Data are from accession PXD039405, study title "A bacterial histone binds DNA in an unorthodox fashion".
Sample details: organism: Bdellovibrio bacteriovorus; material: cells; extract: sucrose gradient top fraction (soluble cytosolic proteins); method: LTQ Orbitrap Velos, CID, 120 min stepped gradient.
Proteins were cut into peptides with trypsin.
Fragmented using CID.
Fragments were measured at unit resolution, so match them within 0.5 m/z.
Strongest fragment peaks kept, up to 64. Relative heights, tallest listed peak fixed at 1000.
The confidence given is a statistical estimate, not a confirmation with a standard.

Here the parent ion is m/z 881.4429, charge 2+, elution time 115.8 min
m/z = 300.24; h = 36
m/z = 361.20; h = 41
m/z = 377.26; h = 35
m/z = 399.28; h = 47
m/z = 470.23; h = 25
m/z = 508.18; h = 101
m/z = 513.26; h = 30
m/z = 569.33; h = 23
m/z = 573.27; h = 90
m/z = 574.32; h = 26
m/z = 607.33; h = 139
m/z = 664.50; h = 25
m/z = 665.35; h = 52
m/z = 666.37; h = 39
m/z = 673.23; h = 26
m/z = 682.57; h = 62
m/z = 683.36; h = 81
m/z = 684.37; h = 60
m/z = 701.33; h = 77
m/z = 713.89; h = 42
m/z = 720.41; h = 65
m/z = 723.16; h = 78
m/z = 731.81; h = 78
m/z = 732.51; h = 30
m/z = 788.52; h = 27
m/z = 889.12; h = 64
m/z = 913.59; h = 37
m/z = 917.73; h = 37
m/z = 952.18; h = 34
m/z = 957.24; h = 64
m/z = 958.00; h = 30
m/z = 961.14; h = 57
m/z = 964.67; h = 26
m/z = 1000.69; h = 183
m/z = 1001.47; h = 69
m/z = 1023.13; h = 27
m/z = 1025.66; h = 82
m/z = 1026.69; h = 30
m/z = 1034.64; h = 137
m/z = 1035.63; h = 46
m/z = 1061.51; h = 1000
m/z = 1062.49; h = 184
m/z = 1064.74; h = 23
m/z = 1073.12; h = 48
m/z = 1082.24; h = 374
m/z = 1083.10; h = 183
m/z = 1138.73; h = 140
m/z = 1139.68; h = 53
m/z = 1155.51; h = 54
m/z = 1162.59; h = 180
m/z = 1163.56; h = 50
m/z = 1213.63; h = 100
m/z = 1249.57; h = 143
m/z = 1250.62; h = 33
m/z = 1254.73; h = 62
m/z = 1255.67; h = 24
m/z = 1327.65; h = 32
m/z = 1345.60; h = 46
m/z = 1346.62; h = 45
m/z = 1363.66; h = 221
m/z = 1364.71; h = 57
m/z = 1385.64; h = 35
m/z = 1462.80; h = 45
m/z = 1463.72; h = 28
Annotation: 300.24 = b3; 377.26 = y3; 399.28 = b4; 508.18 = y4; 513.26 = b5; 573.27 = y10-H2O^2 or y10-NH3^2; 607.33 = y5; 683.36 = b7-H2O; 701.33 = b7; 720.41 = y6; 731.81 = y13^2; 788.52 = y14^2; 1061.51 = y9; 1062.49 = y9 M+1; 1155.51 = b11; 1162.59 = y10; 1163.56 = y10 M+1; 1249.57 = y11; 1250.62 = y11 M+1; 1254.73 = b12; 1255.67 = b12 M+1; 1345.60 = y12-H2O; 1363.66 = y12; 1364.71 = y12 M+1; 1385.64 = b13; 1462.80 = y13; 1463.72 = y13 M+1
Likeliest peptide: DAIVNSTPEDIVMTTR (99%)
Elemental formula: C73H124N20O28S
Monoisotopic mass: 1760.8615 Da
Precursor mass error: +5.5 ppm
Share of listed intensity explained: 55%
Bonds covered: 10 of 15
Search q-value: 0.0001
Residues the ladder does not order: D1-A2, P8-D10, T14-R16